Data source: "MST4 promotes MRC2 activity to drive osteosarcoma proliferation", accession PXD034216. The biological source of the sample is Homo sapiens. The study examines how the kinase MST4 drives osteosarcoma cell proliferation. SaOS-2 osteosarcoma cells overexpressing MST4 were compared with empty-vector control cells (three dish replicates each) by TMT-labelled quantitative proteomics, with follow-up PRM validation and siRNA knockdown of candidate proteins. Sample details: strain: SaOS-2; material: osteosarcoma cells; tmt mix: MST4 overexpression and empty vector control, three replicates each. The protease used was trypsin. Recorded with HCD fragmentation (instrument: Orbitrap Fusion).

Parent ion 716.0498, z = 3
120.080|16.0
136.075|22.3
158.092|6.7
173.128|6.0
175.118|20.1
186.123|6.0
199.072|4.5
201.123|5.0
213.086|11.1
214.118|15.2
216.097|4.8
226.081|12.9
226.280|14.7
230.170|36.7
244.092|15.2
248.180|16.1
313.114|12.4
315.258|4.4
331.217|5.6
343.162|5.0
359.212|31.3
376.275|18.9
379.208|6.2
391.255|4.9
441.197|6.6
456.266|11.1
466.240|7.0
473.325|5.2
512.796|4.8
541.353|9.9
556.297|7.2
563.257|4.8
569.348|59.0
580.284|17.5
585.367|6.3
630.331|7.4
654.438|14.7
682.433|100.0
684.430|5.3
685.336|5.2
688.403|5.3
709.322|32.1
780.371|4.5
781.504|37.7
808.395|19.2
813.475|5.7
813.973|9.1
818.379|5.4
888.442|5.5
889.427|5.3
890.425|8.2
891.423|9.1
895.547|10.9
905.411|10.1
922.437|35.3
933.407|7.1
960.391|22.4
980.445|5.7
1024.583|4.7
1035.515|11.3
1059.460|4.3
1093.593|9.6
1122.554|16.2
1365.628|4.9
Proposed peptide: [+229.1629]-EPLLVNESLNVENSGFR, probability 99%
Modified residues: a TMT 6/10/11-plex tag on the N-terminus | Molecular formula: C91[13C]4H153N24[15N]O31 | Precursor error: +0.3 ppm | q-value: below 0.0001 | Measured neutral mass: 2145.128 Da | Order taken from the database: G15-F16
Fragment annotation: 120.080 is imm. F, 158.092 is y1-NH3, 173.128 is int SL-CO, 175.118 is y1, 186.123 is int VN-CO, 201.123 is int SL, 214.118 is int VN, 216.097 is int NE-CO, 226.081 is int NE-H2O, 230.170 is cleaved tag, 244.092 is int NE, 331.217 is a1, 343.162 is int VNE, 359.212 is b1, 379.208 is y3, 456.266 is b2, 466.240 is y4, 541.353 is a3, 563.257 is y5-NH3, 569.348 is b3, 580.284 is y5, 654.438 is a4, 682.433 is b4, 709.322 is y6, 781.504 is b5, 808.395 is y7, 895.547 is b6, 905.411 is y8-NH3, 922.437 is y8, 1024.583 is b7, 1035.515 is y9, 1122.554 is y10, 1365.628 is y12